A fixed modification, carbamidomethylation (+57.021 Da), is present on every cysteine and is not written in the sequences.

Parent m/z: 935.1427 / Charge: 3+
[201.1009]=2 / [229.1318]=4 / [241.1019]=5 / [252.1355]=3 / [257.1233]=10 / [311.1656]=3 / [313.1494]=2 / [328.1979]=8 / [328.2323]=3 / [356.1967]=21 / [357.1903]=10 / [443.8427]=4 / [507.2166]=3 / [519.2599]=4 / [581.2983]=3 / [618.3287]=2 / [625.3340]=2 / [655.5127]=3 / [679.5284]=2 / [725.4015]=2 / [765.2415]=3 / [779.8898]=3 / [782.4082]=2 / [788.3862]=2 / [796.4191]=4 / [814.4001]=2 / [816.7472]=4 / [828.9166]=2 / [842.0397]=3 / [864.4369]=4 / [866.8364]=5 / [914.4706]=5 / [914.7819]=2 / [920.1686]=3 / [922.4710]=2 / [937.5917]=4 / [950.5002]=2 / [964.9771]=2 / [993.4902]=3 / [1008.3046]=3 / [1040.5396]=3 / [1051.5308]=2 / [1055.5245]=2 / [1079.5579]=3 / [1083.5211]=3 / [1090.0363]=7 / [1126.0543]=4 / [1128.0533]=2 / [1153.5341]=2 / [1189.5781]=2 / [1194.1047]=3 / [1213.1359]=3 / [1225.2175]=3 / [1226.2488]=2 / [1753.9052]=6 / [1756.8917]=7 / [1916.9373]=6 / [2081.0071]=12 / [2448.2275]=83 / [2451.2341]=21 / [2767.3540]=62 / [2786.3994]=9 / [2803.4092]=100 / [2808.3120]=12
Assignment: AQGVPTAVYYPVPM[Oxidation]HVQAPYAQFPR
How sure: very likely, 90%
PTMs: oxidation on M14; Monoisotopic mass: 2802.3952 Da; Precursor error: +3.9 ppm; Backbone bonds with an ion: 8 of 24; Protein: 3-amino-5-hydroxybenzoic acid synthase family (CCNA_03726, A0A0H3CCY7); Location: 321-345
Fragment annotation: 618.3287 (y5) | 828.9166 (y14++) | 1753.9052 (y15) | 1916.9373 (y16) | 1090.0363 (y18++) | 2448.2275 (y21) | 257.1233 (b3) | 356.1967 (b4) | 625.3340 (b7) | 814.4001 (b15++) | 229.1318 (a3) | 328.1979 (a4) | 2803.4092 (parent)

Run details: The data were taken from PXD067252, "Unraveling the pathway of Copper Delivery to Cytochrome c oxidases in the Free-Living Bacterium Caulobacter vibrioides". This sample is of Caulobacter vibrioides NA1000 origin. Experimental condition: strain: NA1000; material: whole cells. Cleavage enzyme: trypsin. Mass spectrometer: timsTOF Pro.